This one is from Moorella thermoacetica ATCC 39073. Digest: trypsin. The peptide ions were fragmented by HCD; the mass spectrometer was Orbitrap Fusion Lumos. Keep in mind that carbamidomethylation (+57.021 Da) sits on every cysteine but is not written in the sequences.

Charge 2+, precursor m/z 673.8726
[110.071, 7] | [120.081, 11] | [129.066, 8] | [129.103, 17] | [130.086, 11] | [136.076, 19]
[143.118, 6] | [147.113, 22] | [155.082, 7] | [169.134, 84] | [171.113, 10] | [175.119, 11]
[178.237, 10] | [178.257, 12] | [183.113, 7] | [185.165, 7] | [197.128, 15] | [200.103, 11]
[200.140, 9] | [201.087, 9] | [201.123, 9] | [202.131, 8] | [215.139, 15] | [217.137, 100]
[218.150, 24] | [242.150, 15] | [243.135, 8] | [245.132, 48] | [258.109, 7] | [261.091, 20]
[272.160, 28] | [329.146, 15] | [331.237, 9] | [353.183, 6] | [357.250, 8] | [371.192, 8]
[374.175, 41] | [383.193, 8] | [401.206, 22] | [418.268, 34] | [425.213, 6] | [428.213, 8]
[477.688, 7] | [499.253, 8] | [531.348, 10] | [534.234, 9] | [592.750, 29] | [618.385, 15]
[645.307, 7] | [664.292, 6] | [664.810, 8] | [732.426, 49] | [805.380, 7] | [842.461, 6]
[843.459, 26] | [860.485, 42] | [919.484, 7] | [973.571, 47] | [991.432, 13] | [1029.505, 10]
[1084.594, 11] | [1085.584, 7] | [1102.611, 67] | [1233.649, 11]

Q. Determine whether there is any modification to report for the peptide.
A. No.

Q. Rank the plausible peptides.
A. LMELQNSISLAK
Certainty: 0.99

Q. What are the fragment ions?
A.
147.113 y1 +K
218.150 y2 +A
331.237 y3 +L
418.268 y4 +S
531.348 y5 +I
618.385 y6 +S
732.426 y7 +N
860.485 y8 +Q
973.571 y9 +L
1102.611 y10 +E
1233.649 y11 +M
245.132 b2 +LM
374.175 b3 +E
129.103 y1-18
130.086 y1-17
200.140 y2-18
201.123 y2-17
843.459 y8-17
1084.594 y10-18
1085.584 y10-17
217.137 a2
215.139 internal EL-28
242.150 internal LQ
243.135 internal EL
261.091 internal ME
272.160 internal SLA
353.183 internal ELQ-18
371.192 internal ELQ

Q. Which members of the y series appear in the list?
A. y1, y2, y3, y4, y5, y6, y7, y8, y9, y10 and y11.

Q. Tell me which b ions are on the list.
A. b2 and b3.